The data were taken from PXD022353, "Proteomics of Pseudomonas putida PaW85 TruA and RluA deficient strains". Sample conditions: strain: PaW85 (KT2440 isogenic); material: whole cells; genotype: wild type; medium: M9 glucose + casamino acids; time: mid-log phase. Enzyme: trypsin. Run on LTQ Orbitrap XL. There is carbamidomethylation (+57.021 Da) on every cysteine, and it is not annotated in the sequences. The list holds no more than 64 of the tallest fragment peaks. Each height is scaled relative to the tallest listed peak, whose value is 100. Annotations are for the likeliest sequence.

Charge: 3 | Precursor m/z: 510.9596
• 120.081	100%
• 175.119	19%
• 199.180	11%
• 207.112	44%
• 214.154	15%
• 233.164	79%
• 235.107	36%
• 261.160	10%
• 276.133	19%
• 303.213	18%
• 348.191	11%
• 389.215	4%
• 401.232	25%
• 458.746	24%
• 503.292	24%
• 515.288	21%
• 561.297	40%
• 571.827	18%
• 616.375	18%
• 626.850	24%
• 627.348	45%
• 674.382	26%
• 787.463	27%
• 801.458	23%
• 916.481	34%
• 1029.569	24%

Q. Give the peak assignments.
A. 175.119: y1 +R, 303.213: y2 +K, 503.292: y4 +AE, 616.375: y5 +L, 801.458: y7 +GQ, 401.232: y7^2, 916.481: y8 +D, 458.746: y8^2, 1029.569: y9 +L, 515.288: y9^2, 571.827: y10^2 +L, 261.160: b2 +LF, 389.215: b3 +Q, 626.850: y11-18^2, 627.348: y11-17^2, 233.164: a2, 276.133: internal FQ, 120.081: imm(F)

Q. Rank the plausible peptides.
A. LFQLLDGQLAEKR 0.99

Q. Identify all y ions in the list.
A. y1, y2, y4, y5, y7, y8, y9 and y10.

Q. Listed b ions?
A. b2 and b3.